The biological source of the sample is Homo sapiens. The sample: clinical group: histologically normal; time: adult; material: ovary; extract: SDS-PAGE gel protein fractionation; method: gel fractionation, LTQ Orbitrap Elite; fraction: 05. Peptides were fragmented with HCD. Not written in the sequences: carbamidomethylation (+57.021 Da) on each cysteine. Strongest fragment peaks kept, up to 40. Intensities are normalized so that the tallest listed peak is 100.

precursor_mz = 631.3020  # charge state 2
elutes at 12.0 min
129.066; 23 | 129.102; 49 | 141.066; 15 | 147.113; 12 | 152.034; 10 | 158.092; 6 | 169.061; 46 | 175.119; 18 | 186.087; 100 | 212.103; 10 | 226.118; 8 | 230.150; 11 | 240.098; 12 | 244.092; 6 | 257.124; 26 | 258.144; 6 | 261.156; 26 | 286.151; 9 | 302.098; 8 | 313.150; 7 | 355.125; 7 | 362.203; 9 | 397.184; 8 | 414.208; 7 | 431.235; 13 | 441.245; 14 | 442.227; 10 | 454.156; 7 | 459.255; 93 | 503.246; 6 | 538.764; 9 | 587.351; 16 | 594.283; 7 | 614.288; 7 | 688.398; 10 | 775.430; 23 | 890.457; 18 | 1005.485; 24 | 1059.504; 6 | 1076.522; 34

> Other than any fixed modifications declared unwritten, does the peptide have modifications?
No reportable modification.

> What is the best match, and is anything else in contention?
GQADDSTKPTNK
Reliability: 99%

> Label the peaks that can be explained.
129.10 y1-H2O, 147.11 y1, 158.09 a2, 169.06 b2-NH3, 186.09 b2, 230.15 internal-TK, 240.10 b3-NH3, 257.12 b3, 261.16 y2, 302.10 internal-ADD, 313.15 internal-PTN, 355.13 b4-NH3, 362.20 y3, 441.25 y4-H2O, 442.23 y4-NH3, 459.26 y4, 503.25 y9(2+), 538.76 y10(2+), 587.35 y5, 594.28 y11-NH3(2+), 688.40 y6, 775.43 y7, 890.46 y8, 1005.49 y9, 1059.50 y10-NH3, 1076.52 y10

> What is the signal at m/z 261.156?
Assignment for m/z 261.156: y2, i.e. the last 2 residues (NK), charge 1+.

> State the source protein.
Nuclear pore complex protein Nup214 (NUP214, P35658), residues 1340 to 1351.